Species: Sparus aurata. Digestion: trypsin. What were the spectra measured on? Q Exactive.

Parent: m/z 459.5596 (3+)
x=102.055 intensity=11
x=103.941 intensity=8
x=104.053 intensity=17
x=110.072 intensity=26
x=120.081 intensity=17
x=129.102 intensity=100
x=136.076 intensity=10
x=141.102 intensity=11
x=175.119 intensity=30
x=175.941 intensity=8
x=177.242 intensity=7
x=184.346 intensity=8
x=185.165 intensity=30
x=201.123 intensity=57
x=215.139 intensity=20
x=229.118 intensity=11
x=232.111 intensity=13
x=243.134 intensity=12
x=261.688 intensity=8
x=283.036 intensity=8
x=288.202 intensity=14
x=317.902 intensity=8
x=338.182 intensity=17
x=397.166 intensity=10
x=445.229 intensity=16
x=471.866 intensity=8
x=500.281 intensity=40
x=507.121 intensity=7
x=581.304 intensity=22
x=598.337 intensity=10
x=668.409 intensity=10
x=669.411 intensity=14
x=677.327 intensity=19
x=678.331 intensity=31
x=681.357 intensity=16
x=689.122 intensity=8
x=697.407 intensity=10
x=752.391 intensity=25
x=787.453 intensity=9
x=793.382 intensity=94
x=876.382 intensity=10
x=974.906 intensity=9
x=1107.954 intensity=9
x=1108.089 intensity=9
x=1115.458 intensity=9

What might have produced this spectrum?
DLC[+57.0215]VHAITEYR
P(correct): 0.99

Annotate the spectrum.
a2	201.123
y1	175.119
imm H	110.072
y6	752.391
y2	338.182
y5	681.357
y7^2+	445.229
b2	229.118
imm E	102.055
internal C[+57.0215]VH	397.166
imm Y	136.076